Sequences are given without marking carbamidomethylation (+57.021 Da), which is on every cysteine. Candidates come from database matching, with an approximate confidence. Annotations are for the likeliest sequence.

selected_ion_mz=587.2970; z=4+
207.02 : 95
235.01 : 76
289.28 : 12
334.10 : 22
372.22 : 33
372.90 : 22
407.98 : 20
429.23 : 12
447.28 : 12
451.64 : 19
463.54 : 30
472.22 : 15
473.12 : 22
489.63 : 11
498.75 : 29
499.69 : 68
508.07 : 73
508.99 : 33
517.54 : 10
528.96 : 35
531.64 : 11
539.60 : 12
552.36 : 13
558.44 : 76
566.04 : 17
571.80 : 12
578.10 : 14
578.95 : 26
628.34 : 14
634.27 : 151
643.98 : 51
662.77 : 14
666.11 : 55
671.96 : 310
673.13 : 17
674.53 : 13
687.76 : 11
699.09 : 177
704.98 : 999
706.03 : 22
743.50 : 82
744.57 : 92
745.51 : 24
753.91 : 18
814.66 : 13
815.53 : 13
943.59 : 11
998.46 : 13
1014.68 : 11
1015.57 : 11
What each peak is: none
Leading candidate: no reliable match
Observed mass: 2345.159 Da

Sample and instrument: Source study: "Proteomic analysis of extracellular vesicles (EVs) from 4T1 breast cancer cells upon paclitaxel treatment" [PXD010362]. Organism(s): Mus musculus. Sample conditions: strain: 4T1; material: extracellular vesicles; treatment: paclitaxel; time: 72 h; medium: EV-depleted medium with 5% FBS. What were the spectra measured on? LTQ Orbitrap Elite. Low-resolution MS/MS; allow 0.5 m/z on fragment masses.